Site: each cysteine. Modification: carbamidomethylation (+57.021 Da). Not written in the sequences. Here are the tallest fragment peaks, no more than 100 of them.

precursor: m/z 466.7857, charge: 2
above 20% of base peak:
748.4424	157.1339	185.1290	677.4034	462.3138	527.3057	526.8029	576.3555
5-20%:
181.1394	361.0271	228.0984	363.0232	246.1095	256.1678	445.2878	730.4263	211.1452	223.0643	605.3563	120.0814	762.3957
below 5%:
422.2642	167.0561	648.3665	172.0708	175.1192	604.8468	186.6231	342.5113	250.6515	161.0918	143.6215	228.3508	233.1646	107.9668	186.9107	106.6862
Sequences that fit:
1. ALATNPALR(+6.02) | 0.99
Mods: a heavy SILAC label on R9 | Chemical formula: C34[13C]6H71N13O12 | Calculated monoisotopic mass: 931.5546 Da | Precursor mass error: +2.4 ppm | Share of listed intensity explained: 69% | Source protein: E3 ubiquitin-protein ligase UBR4 (UBR4, Q5T4S7) | Residues: 3889-3897 | Species: Homo sapiens | Order taken from the database: A1-L2, P6-L8
Assigned peaks: a2 = 157.1339; y1 = 181.1394; b2 = 185.1290; b3 = 256.1678; y8-H2O++ = 422.2642; y4-NH3 = 445.2878; y4 = 462.3138; y5 = 576.3555; y6 = 677.4034; y7-H2O = 730.4263; y7 = 748.4424

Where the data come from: Biological source: Homo sapiens. Quantitative proteomic characterization of stomach (gastric) cancer cell lines using a SILAC-labelled reference proteome as an internal standard. Several gastric cancer cell lines (SNU-1, SNU-5, SNU-16, MKN-45, MKN-74) were analysed with replicates and peptide fractionation. Conditions of this sample: strain: SNU-5; material: cells; health: stomach cancer; fraction: fraction 7. The digesting enzyme was trypsin. The spectra come from Q Exactive, and fragmentation was by HCD.